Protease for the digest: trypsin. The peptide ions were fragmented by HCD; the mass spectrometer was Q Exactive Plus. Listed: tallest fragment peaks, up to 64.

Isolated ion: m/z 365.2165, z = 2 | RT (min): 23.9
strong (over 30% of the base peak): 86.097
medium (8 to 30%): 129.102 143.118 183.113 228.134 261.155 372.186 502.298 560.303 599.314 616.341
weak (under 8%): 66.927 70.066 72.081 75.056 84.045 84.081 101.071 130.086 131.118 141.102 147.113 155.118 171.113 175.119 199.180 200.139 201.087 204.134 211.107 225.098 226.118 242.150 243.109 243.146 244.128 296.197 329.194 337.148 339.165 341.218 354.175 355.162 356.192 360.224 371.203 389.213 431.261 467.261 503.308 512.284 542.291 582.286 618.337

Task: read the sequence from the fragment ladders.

The precursor ion at m/z 365.2165 carries charge 2+, so its neutral mass is 728.418 Da.

The y ions, taken from the C-terminus, build up from water plus a proton (19.018):
y1 147.113: +128.095 = K
y2 204.134: +57.021 = G
y3 261.155: +57.021 = G
y4 389.213: +128.058 = Q
y5 502.298: +113.085 = L/I
y6 616.341: +114.043 = N
MH+ - last y ion: 113.08 = L/I

Here is the b series, read from the N-terminus and starting from a proton (1.007):
b2 228.134: +227.127 = a gap (could be A + R, or L/I + N, or Q + V, in either order)
b3 341.218: +113.084 = L/I

The peptide LNLQGGK is the match, with a theoretical mass of 728.418 Da. Telling L from I takes more than these masses.

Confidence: 99%
Annotation: {"immonium Q-NH3": 84.045, "immonium K-NH3": 84.081, "immonium L/I": 86.097, "immonium Q": 101.071, "y(1)-H2O": 129.102, "y(1)-NH3": 130.086, "y(1)": 147.113, "a(2)": 200.139, "y(2)": 204.134, "b(2)-NH3": 211.107, "b(2)": 228.134, "int LQ": 242.150, "int QGG": 243.109, "y(3)-H2O": 243.146, "y(3)-NH3": 244.128, "y(3)": 261.155, "b(3)": 341.218, "int NLQ": 356.192, "y(4)-H2O": 371.203, "y(4)-NH3": 372.186, "y(4)": 389.213, "y(5)": 502.298, "y(6)-NH3": 599.314, "y(6)": 616.341}